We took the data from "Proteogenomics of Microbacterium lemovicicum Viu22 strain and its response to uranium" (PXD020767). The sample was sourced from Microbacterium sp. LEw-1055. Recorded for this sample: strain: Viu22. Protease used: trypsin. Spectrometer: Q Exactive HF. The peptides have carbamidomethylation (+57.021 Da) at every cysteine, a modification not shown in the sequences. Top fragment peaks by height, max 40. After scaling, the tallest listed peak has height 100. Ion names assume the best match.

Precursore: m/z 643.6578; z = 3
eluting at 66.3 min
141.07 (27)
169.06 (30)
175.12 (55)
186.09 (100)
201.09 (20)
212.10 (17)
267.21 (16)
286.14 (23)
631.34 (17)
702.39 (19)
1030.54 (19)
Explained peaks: y1 +R 175.12, y5 631.34, y6 +A 702.39, y9 +AEK 1030.54, b2 +AN 186.09, b2-NH3 169.06, internal-AE 201.09, internal-IGD 286.14
Sequence: ANAEIGDLDAEKADLIDR
Estimated confidence: 90%
Modified residues: none
Mass error: +1.5 ppm
Explained intensity: 83%
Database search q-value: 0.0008
Precursor neutral mass: 1927.952 Da
Order taken from the database: A1-N2, A3-D9, A10-K12, D14-D17